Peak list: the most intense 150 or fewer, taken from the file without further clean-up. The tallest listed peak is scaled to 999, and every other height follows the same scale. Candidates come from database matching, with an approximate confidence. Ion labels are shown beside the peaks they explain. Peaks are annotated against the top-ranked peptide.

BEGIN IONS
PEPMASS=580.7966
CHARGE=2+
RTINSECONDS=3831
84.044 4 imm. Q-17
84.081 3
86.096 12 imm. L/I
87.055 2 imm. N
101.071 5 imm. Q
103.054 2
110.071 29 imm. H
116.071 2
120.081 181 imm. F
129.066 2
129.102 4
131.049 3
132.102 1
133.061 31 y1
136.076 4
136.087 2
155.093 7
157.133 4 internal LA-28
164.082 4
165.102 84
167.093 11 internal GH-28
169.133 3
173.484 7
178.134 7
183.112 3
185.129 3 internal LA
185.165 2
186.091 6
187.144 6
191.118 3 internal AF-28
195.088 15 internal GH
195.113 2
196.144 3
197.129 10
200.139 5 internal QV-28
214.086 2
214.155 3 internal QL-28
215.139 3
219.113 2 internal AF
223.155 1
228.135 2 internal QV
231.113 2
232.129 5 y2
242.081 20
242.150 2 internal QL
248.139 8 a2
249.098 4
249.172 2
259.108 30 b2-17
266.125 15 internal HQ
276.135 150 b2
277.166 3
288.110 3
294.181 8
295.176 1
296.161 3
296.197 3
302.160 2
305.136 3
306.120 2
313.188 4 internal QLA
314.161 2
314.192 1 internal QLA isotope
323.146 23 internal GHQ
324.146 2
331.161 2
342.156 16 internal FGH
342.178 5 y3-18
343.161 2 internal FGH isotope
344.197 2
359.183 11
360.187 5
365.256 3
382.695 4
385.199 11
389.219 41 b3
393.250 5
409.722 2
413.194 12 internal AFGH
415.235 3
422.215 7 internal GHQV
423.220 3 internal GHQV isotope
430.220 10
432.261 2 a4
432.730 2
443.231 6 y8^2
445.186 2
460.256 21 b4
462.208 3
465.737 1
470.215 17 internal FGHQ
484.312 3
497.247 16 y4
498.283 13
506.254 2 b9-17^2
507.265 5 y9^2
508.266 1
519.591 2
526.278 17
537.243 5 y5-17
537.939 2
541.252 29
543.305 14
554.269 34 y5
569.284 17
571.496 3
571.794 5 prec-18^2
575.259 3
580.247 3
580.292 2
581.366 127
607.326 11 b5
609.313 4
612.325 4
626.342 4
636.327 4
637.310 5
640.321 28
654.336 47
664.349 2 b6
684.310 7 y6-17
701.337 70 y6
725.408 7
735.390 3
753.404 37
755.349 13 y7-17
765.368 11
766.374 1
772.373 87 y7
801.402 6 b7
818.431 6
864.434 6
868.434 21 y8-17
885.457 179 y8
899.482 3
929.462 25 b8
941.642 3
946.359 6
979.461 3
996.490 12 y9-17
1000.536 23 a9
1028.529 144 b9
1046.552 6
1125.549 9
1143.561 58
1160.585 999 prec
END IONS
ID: FQLAFGHQVN, 99%
Chemical formula: C54H77N15O14
Precursor error: +1.0 ppm
Share of listed intensity explained: 75%
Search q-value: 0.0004
Source protein: Mitotic deacetylase-associated SANT domain protein (MIDEAS, Q6PJG2)

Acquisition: The specimen is from Homo sapiens. Recorded for this sample: run type: fraction series; strain: SK-N-MC expressing HLA-A*02:01; material: cells; health: Ewing sarcoma; treatment: untreated; extract: HLA class I peptides (bb7.2 immunoprecipitation); fraction: 2. Enzyme: none (no digestion step). Note that the instrument was Orbitrap Fusion.